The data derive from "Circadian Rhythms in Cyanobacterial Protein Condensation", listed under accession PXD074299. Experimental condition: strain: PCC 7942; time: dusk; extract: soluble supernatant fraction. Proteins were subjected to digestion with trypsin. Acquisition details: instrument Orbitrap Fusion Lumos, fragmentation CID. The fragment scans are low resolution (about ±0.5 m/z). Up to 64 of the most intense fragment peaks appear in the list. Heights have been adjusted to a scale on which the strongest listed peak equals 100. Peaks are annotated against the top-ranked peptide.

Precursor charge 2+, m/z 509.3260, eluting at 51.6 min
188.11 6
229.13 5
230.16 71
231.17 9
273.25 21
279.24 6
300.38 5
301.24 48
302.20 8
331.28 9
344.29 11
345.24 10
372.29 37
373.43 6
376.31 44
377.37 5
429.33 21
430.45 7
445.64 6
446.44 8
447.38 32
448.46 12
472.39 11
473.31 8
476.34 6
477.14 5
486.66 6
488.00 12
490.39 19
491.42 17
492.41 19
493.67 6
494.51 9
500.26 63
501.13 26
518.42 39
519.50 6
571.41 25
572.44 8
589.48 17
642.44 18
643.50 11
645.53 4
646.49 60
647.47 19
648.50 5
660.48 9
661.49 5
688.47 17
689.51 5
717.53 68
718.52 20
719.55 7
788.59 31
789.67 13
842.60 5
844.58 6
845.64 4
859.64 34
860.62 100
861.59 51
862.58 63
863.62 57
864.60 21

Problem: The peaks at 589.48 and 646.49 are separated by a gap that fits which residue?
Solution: For a gap of 57.01, the match is glycine (G), with residue mass 57.02.

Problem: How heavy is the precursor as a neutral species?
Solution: 1016.637 Da, i.e. (m/z − 1.00728) × 2.

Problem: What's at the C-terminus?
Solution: The residue is lysine (K).

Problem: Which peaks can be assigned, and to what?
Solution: 273.25 a1 | 301.24 b1 | 344.29 a2 | 372.29 b2 | 373.43 b2 M+1 | 376.31 y1 | 377.37 y1 M+1 | 429.33 b3 | 430.45 b3 M+1 | 447.38 y2 | 448.46 y2 M+1 | 472.39 a4 | 518.42 y3 | 519.50 y3 M+1 | 571.41 b5 | 589.48 y4 | 642.44 b6 | 646.49 y5 | 647.47 y5 M+1 | 717.53 y6 | 718.52 y6 M+1

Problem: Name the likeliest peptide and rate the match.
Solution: (tmt)-AAGAAAK(tmt) (99%)

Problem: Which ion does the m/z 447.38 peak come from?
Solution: The peak at m/z 447.38 is the ion y2, which here means the last 2 residues (AK), charge 1+.

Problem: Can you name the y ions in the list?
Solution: y1, y2, y3, y4, y5 and y6.

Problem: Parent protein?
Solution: Phosphoglucomutase (Synpcc7942_1268, Q31NS1), residues 37 to 43.

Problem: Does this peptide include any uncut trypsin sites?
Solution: No missed cleavages.